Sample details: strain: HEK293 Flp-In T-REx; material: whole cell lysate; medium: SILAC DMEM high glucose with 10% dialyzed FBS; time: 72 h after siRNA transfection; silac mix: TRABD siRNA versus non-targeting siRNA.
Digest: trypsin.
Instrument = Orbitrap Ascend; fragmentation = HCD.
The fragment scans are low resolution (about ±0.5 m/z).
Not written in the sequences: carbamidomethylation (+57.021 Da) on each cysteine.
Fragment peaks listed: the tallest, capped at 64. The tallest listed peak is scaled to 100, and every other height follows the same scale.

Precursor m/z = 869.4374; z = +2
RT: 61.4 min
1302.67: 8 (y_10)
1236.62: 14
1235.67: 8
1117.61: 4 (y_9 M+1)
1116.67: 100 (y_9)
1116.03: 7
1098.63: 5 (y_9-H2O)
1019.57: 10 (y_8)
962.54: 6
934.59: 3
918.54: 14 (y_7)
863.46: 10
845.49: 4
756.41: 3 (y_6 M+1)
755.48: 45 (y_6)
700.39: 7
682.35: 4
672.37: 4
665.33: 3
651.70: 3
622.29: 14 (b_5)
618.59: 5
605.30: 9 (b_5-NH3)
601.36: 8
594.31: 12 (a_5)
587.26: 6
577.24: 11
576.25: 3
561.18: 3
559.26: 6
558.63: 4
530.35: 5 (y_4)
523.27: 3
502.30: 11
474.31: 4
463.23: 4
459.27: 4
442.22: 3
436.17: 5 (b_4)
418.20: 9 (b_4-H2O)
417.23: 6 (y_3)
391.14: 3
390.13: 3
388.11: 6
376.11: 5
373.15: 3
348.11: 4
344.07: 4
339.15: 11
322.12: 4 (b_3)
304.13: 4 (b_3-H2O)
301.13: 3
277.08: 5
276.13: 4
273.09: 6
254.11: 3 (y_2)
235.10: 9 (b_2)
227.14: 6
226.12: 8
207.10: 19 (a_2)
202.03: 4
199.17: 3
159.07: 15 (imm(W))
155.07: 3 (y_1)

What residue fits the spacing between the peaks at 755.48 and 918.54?
The two peaks differ by 163.06; this matches tyrosine (Y), residue mass 163.06.

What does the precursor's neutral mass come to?
In daltons, 1736.860, from (m/z − 1.00728) × 2.

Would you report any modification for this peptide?
Yes, it is modified: a heavy SILAC label on K14.

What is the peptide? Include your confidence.
* AYSNWPTYPQLYVK(+8): 99%

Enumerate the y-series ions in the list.
y1, y2, y3, y4, y6, y7, y8, y9 and y10.

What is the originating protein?
Glutaredoxin-3 (GLRX3, O76003), residues 295 to 308.

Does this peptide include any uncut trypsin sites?
None were missed.